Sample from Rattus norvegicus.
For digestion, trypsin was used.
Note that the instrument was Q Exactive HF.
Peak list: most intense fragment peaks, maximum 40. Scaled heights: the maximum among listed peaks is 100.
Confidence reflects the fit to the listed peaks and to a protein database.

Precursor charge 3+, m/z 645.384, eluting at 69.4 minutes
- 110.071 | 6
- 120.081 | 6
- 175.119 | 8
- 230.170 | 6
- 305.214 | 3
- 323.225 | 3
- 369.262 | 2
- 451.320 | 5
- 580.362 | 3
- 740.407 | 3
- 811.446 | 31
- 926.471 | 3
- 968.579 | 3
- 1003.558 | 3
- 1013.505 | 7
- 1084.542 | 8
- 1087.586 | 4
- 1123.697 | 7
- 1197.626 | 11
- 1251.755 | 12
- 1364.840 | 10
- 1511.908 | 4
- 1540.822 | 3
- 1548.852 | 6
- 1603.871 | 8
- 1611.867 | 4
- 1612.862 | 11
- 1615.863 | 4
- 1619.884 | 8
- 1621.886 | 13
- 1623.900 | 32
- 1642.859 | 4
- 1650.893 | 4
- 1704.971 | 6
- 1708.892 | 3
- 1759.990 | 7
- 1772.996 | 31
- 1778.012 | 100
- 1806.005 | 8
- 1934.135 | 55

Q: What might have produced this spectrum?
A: [+304.2071]-K[+304.2071]LASDAGIFFTR, probability 0.99

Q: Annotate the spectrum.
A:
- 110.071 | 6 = ?
- 120.081 | 6 = immonium F
- 175.119 | 8 = y1+
- 230.170 | 6 = ?
- 305.214 | 3 = intact tag
- 323.225 | 3 = ?
- 369.262 | 2 = b1++
- 451.320 | 5 = ?
- 580.362 | 3 = ?
- 740.407 | 3 = y6+
- 811.446 | 31 = y7+
- 926.471 | 3 = y8+
- 968.579 | 3 = ?
- 1003.558 | 3 = ?
- 1013.505 | 7 = y9+
- 1084.542 | 8 = y10+
- 1087.586 | 4 = ?
- 1123.697 | 7 = b5+
- 1197.626 | 11 = y11+
- 1251.755 | 12 = b7+
- 1364.840 | 10 = b8+
- 1511.908 | 4 = b9+
- 1540.822 | 3 = ?
- 1548.852 | 6 = ?
- 1603.871 | 8 = ?
- 1611.867 | 4 = ?
- 1612.862 | 11 = ?
- 1615.863 | 4 = ?
- 1619.884 | 8 = ?
- 1621.886 | 13 = ?
- 1623.900 | 32 = ?
- 1642.859 | 4 = ?
- 1650.893 | 4 = ?
- 1704.971 | 6 = ?
- 1708.892 | 3 = ?
- 1759.990 | 7 = ?
- 1772.996 | 31 = ?
- 1778.012 | 100 = ?
- 1806.005 | 8 = ?
- 1934.135 | 55 = prec+

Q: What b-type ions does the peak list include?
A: b1, b5, b7, b8 and b9.

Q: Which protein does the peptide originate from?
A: Endophilin-B2 (Sh3glb2, Q5PPJ9), residues 7 to 18.

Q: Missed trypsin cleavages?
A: Total missed: 1 (after K1).